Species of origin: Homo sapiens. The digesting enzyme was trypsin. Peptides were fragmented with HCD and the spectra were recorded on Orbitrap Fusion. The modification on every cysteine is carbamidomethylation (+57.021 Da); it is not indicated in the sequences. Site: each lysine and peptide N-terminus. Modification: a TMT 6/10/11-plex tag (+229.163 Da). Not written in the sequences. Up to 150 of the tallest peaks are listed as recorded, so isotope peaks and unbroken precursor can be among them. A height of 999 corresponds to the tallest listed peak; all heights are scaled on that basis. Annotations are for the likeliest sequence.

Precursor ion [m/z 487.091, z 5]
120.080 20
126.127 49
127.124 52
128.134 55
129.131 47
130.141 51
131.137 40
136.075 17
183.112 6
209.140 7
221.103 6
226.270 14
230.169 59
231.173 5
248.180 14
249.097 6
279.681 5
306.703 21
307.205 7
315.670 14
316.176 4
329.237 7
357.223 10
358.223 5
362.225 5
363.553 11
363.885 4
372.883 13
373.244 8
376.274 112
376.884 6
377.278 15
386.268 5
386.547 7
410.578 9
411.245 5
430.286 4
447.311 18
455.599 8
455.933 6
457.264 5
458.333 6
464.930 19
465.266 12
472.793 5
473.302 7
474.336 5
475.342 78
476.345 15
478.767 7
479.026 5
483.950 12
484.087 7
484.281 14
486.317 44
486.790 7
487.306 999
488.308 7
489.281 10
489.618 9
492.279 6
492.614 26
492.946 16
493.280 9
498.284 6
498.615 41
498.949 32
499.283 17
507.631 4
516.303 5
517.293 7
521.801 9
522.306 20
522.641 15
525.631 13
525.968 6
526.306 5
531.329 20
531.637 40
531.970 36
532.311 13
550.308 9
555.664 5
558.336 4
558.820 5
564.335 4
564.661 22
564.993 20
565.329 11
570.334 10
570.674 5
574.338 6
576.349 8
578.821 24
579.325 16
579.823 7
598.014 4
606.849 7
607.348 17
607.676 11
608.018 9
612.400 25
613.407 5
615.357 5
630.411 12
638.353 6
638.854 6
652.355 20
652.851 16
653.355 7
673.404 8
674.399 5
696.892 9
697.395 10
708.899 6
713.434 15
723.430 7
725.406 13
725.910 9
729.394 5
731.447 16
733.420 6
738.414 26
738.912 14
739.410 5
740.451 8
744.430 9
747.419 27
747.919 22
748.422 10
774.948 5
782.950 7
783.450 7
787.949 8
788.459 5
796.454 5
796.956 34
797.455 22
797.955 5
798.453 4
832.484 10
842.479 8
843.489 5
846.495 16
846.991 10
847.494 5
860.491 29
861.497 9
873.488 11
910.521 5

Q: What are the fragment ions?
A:
| m/z | ion |
|---|---|
| 376.27 | y1 |
| 475.34 | y2 |
| 612.40 | y3 |
| 306.70 | y3 2+ |
| 740.45 | y4 |
| 386.27 | b1 |
| 315.67 | b3 2+ |
| 558.82 | b5 2+ |
| 372.88 | b5 3+ |
| 615.36 | b6 2+ |
| 410.58 | b6 3+ |
| 696.89 | b7 2+ |
| 464.93 | b7 3+ |
| 747.42 | b8 2+ |
| 498.62 | b8 3+ |
| 796.96 | b9 2+ |
| 531.64 | b9 3+ |
| 846.50 | b10 2+ |
| 564.66 | b10 3+ |
| 910.52 | b11 2+ |
| 607.35 | b11 3+ |
| 723.43 | y4-NH3 |
| 362.23 | y4-NH3 2+ |
| 498.28 | b2-NH3 |
| 550.31 | b5-NH3 2+ |
| 606.85 | b6-NH3 2+ |
| 738.41 | b8-H2O 2+ |
| 787.95 | b9-H2O 2+ |
| 487.31 | int KE |
| 136.08 | imm. Y |
| 230.17 | cleaved tag |
| 126.13 | reporter |
| 127.12 | reporter |
| 128.13 | reporter |
| 129.13 | reporter |
| 130.14 | reporter |
| 131.14 | reporter |
| 231.17 | cleaved tag 13C |
| 307.21 | y3 2+ 13C |
| 377.28 | y1 13C |
| 465.27 | b7 3+ 13C |
| 476.35 | y2 13C |
| 488.31 | int KE 13C |
| 498.95 | b8 3+ 13C |
| 499.28 | b8 3+ 13C2 |
| 531.97 | b9 3+ 13C |
| 564.99 | b10 3+ 13C |
| 565.33 | b10 3+ 13C2 |
| 613.41 | y3 13C |
| 697.40 | b7 2+ 13C |
| 738.91 | b8-H2O 2+ 13C |
| 739.41 | b8-H2O 2+ 13C2 |
| 747.92 | b8 2+ 13C |
| 748.42 | b8 2+ 13C2 |
| 797.46 | b9 2+ 13C |
| 797.96 | b9 2+ 13C2 |
| 798.45 | b9 2+ 13C3 |
| 846.99 | b10 2+ 13C |
| 847.49 | b10 2+ 13C2 |

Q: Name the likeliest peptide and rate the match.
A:
#1 REDKELYTVVQHVK 99%

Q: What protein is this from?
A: Wings apart-like protein homolog (WAPL, Q7Z5K2), residues 627 to 640.

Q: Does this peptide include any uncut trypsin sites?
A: 2 (after R1 and K4).